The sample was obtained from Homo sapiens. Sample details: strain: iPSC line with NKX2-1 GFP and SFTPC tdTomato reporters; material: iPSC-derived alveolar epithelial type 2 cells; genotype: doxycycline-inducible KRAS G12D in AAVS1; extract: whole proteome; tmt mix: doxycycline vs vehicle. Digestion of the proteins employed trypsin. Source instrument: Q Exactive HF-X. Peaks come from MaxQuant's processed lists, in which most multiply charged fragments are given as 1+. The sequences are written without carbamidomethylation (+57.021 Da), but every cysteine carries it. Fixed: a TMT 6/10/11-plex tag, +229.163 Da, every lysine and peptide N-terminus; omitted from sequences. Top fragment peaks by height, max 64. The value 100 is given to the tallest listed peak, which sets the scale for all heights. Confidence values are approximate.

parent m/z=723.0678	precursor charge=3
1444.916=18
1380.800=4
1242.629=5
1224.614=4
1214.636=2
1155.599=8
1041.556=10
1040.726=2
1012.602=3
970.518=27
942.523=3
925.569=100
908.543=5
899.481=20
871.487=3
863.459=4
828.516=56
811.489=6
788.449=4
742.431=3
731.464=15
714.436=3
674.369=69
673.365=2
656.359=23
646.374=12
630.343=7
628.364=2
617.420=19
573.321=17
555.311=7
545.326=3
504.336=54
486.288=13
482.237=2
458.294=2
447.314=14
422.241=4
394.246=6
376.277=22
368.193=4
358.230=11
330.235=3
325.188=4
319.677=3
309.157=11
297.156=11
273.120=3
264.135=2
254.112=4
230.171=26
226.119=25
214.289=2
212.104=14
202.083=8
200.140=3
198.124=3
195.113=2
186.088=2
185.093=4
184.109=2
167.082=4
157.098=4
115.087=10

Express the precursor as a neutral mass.
Using (m/z − 1.00728) × 3, the mass is 2166.182 Da.

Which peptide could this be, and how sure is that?
QQSTPQAANSPPNLGAK
How sure: 99%

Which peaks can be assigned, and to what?
int. SP-CO = 157.098; int. SP-H2O = 167.082; int. PN-CO = 184.109; int. SP = 185.093; int. AN = 186.088; int. PP = 195.113; int. PQ-CO = 198.124; int. NS = 202.083; int. PN = 212.104; int. PQ = 226.119; intact tag = 230.171; int. ANS = 273.120; int. PQA = 297.156; int. PPN = 309.157; int. PNL = 325.188; a(1) = 330.235; b(1) = 358.230; int. PQAA = 368.193; y(1) = 376.277; int. PPNL = 422.241; y(2) = 447.314; a(2) = 458.294; int. PQAAN = 482.237; b(2) = 486.288; y(3) = 504.336; a(3) = 545.326; b(3)-H2O = 555.311; b(3) = 573.321; y(4) = 617.420; a(4) = 646.374; b(4)-H2O = 656.359; b(4) = 674.369; y(5)-NH3 = 714.436; y(5) = 731.464; y(6)-NH3 = 811.489; y(6) = 828.516; a(6) = 871.487; b(6) = 899.481; y(7)-NH3 = 908.543; y(7) = 925.569; a(7) = 942.523; b(7) = 970.518; y(8) = 1012.602; b(8) = 1041.556; b(9) = 1155.599; a(10) = 1214.636; b(10)-H2O = 1224.614; b(10) = 1242.629

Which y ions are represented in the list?
y1, y2, y3, y4, y5, y6, y7 and y8.

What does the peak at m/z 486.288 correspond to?
m/z 486.288 is identified as b(2), representing the first 2 residues (QQ), charge 1+.

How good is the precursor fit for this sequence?
From the calculated m/z, 723.0672, an error of +0.8 ppm follows.